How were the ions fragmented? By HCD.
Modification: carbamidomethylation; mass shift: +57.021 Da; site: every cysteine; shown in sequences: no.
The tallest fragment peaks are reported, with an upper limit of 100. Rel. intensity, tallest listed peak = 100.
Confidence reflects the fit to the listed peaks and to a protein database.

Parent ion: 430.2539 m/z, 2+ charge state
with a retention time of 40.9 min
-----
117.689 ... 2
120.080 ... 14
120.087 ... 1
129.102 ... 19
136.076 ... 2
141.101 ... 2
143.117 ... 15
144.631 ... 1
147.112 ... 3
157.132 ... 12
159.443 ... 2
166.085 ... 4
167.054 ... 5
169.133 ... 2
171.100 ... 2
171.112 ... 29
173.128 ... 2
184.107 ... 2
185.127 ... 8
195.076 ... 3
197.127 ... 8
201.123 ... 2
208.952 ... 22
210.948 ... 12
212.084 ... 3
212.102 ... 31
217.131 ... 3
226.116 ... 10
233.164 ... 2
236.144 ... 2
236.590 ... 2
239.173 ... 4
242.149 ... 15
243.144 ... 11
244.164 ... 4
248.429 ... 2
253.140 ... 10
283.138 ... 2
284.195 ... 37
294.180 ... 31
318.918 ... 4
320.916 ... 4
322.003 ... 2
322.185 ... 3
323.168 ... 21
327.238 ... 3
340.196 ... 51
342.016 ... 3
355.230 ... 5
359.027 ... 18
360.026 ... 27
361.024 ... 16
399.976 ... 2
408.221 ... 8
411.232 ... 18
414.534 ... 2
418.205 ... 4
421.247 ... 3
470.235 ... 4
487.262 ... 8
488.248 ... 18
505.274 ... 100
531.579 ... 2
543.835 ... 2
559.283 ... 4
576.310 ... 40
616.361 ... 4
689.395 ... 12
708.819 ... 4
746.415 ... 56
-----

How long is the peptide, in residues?
Length: 8 residues.

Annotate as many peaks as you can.
  166.085 y1
  294.180 y2
  408.221 y3
  505.274 y4
  253.140 y4²⁺
  576.310 y5
  689.395 y6
  746.415 y7
  171.112 b2
  284.195 b3
  355.230 b4
  487.262 y4-H2O
  488.248 y4-NH3
  559.283 y5-NH3
  143.117 a2
  327.238 a4
  421.247 precursor-H2O²⁺
  157.132 internal LA-CO
  184.107 internal PN-CO
  185.127 internal LA
  212.102 internal PN
  242.149 internal GLA
  243.144 internal NK
  283.138 internal APN
  340.196 internal PNK
  411.232 internal APNK
  120.080 imm(F)

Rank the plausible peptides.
{"LGLAPNKF": 0.99}

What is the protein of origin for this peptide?
m7GpppN-mRNA hydrolase (DCP2, Q8IU60), residues 218 to 225.

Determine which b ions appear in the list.
b2, b3 and b4.

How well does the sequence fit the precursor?
Theoretical m/z = 430.2554, thus error = -3.6 ppm.

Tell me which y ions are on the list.
y1, y2, y3, y4, y5, y6 and y7.